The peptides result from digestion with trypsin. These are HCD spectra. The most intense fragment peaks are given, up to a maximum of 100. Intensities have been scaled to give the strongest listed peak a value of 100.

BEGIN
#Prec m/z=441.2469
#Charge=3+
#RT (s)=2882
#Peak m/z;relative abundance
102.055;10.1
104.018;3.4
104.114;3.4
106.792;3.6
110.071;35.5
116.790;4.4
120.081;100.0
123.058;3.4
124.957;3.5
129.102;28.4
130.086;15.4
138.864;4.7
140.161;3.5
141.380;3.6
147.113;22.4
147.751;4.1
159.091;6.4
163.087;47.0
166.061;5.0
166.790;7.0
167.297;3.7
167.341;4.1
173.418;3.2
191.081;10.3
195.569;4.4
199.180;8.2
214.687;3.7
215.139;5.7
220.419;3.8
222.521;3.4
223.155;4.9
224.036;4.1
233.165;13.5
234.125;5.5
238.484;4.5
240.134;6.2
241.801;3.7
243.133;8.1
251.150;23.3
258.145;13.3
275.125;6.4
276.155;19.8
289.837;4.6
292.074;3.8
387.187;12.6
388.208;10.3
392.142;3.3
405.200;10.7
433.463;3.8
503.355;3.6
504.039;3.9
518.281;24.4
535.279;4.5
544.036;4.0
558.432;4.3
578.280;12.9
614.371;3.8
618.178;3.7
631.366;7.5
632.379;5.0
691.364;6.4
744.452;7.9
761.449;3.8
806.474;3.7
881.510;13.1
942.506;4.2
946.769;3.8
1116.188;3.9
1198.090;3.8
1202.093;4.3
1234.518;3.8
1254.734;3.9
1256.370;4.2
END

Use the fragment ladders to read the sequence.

Precursor m/z 441.2469, charge 3+, neutral mass 1320.719 Da.

y series, read from the C-terminus, starting from water plus a proton (19.018):
y1 147.113: +128.095 = K
y2 276.155: +129.042 = E
y3 405.200: +129.045 = E
y4 518.281: +113.081 = L/I
y5 631.366: +113.085 = L/I
y6 744.452: +113.086 = L/I
y7 881.510: +137.058 = H
Beyond the last y ion, up to the whole peptide (MH+): 440.22 = an unresolved gap

The b-ion series, read from the N-terminus, with a start of 1.007 (one proton):
b1 191.081: +190.074 = F with the terminal +43.01
b? 578.280: +387.199 = an unresolved gap
b? 691.364: +113.084 = L/I

The complement of y 881.510 lies 250.14 from b 191.081: possibly H + L/I

The steps fix (carb)-F<250.14>HLLLEEK, where a mass stands for residues that they leave open. L stands for leucine or isoleucine, which have the same mass.

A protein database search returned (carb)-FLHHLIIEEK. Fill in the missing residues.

LH accounts for the 250.14 gap (calc. 250.143).
Peptide mass: 1320.719 Da (calculated).

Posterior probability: 0.99
Ions assigned: imm(F) 120.081; a1 163.087; imm(H) 110.071; y1-H2O 129.102; y4 518.281; LH internal 251.150; y1 147.113; y2 276.155; y1-NH3 130.086; y2-H2O 258.145; y7 881.510; b4 578.280; y3-H2O 387.187; y3 405.200; b1 191.081; LHH internal 388.208; imm(E) 102.055; IE internal 243.133; y6 744.452; y5 631.366; HH internal 275.125; b5 691.364; IE-CO internal 215.139; LH-CO internal 223.155